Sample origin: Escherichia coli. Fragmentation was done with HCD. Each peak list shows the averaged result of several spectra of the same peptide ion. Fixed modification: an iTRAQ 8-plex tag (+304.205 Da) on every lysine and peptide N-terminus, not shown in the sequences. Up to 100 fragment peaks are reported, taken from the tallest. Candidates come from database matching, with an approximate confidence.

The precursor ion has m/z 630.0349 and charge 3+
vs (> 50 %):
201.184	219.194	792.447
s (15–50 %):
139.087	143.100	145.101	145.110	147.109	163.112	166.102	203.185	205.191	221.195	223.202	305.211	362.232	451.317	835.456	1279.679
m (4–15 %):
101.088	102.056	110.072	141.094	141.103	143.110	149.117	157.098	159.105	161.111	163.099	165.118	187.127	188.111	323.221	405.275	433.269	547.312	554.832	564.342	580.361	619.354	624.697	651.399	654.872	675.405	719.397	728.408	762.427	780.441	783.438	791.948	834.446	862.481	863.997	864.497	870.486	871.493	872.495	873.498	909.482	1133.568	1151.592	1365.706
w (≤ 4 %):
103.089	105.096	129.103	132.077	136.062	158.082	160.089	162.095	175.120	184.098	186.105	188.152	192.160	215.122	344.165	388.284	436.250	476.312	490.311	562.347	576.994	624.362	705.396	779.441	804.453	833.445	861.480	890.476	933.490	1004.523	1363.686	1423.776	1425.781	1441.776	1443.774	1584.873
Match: GANKEEAEK
Posterior probability: 0.99
Lower-ranked matches: none
Theoretical neutral mass: 1887.0830 Da; Share of listed intensity explained: 18%; Backbone bonds with an ion: 8 of 8; Protein match: Glutamine transport ATP-binding protein GlnQ (glnQ, P10346); Location: 107-115; Order taken from the database: none
Fragment annotation: 102.056 (imm(E)); 305.211 (intact tag); 362.232 (b1); 405.275 (a2); 433.269 (b2); 451.317 (y1); 490.311 (b4^2+); 547.312 (b3); 554.832 (b5^2+); 562.347 (y2-18); 580.361 (y2); 619.354 (b6^2+); 624.362 (precursor-17^3+); 624.697 (precursor-17^3+ M+1); 651.399 (y3); 654.872 (b7^2+); 719.397 (b8^2+); 762.427 (y4-18); 780.441 (y4); 909.482 (y5)